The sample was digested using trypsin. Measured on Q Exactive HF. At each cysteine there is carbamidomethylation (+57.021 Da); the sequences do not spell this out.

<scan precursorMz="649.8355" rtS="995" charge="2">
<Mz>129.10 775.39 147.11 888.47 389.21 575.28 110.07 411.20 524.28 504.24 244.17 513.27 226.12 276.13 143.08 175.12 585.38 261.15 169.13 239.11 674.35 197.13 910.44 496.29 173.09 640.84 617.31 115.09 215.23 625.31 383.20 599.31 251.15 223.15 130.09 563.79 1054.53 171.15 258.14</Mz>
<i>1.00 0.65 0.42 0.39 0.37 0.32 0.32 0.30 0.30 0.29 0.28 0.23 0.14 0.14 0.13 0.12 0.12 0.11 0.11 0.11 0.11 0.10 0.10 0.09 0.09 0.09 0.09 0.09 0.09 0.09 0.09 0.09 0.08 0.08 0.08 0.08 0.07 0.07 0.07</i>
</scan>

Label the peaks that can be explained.
147.11 [y(1)+]; 261.15 [y(2)+]; 389.21 [y(4)+]; 504.24 [y(5)+]; 575.28 [y(6)+]; 674.35 [y(7)+]; 775.39 [y(8)+]; 888.47 [y(9)+]; 513.27 [y(10)++]; 563.79 [y(11)++]; 599.31 [y(12)++]; 173.09 [b(2)+]; 411.20 [b(4)+]; 524.28 [b(5)+]; 129.10 [y(1)-H2O+]; 130.09 [y(1)-NH3+]; 383.20 [a(4)+]; 496.29 [a(5)+]; 640.84 [p-H2O++]; 223.15 [HI-CO internal]; 239.11 [TH internal]; 251.15 [HI internal]; 110.07 [immonium H]

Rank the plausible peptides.
TATHITVAN(deam)GANK
How sure: very high, 98%

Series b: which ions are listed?
b2, b4 and b5.

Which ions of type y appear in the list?
y1, y2, y4, y5, y6, y7, y8, y9, y10, y11 and y12.

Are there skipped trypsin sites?
Count: 0.